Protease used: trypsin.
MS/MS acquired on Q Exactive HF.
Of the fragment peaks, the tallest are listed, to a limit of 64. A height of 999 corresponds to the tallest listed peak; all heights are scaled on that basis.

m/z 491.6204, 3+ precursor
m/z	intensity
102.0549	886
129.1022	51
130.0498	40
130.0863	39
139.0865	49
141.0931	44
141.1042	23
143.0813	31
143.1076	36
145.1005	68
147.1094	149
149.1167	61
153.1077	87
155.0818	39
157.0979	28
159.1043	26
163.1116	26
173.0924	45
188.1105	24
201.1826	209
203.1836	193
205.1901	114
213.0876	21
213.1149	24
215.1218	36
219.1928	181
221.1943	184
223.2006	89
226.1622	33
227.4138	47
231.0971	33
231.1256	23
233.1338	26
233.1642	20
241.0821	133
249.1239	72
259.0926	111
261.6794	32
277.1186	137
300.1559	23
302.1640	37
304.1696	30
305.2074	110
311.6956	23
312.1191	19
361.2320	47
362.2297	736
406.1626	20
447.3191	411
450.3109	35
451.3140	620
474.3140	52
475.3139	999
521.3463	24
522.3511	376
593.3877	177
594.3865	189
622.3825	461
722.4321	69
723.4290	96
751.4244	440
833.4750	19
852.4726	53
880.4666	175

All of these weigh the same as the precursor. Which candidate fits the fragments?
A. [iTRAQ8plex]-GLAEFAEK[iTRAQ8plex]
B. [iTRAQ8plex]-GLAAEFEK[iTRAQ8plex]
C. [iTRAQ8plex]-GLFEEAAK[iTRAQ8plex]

C, [iTRAQ8plex]-GLFEEAAK[iTRAQ8plex].

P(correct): 0.99
Marked peaks:
102.0549 immonium E
143.0813 int(AA)
226.1622 y1^2
231.0971 int(EE-CO)
241.0821 int(EE-H2O)
249.1239 int(FE-CO)
259.0926 int(EE)
261.6794 y2^2
277.1186 int(FE)
362.2297 b1
447.3191 a2
451.3140 y1
475.3139 b2
522.3511 y2
593.3877 y3
594.3865 a3
622.3825 b3
722.4321 y4
723.4290 a4
751.4244 b4
852.4726 a5
880.4666 b5